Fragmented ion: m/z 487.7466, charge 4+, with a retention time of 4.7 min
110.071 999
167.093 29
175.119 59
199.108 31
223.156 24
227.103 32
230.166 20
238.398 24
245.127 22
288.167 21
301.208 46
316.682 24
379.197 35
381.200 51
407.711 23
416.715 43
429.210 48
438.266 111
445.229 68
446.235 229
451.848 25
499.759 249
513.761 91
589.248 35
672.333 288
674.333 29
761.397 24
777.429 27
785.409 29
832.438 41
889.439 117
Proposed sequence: [+229.1629]-AHHGEAGHHLPEPSSR, confident
Modified residues: a TMT 6/10/11-plex tag on the N-terminus | Formula: C80[13C]4H127N28[15N]O25 | Mass error: -4.6 ppm | Bonds covered: 12 of 15 | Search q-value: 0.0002 | From protein: Stanniocalcin-2 (STC2, O76061) | Precursor neutral mass: 1946.957 Da | Stretches of unproven order: P11-E12, P13-S15
Fragment assignments: 110.071 is immonium H; 175.119 is y_1; 199.108 is int PE-28; 227.103 is int PE; 245.127 is y_2-17; 288.167 is b_3^2+; 301.208 is b_1; 316.682 is b_4^2+; 381.200 is b_5^2+; 407.711 is b_6-18^2+; 416.715 is b_6^2+; 429.210 is y_4-17; 438.266 is b_2; 445.229 is b_7^2+; 446.235 is y_4; 513.761 is b_8^2+; 672.333 is y_6; 761.397 is b_5; 785.409 is y_7; 832.438 is b_6; 889.439 is b_7

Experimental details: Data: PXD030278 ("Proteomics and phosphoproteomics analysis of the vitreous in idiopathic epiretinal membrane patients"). Organism: Homo sapiens. Conditions of this sample: material: vitreous humor. Protein digestion was performed with trypsin. Note that the data were acquired on Orbitrap Exploris 480 with HCD fragmentation.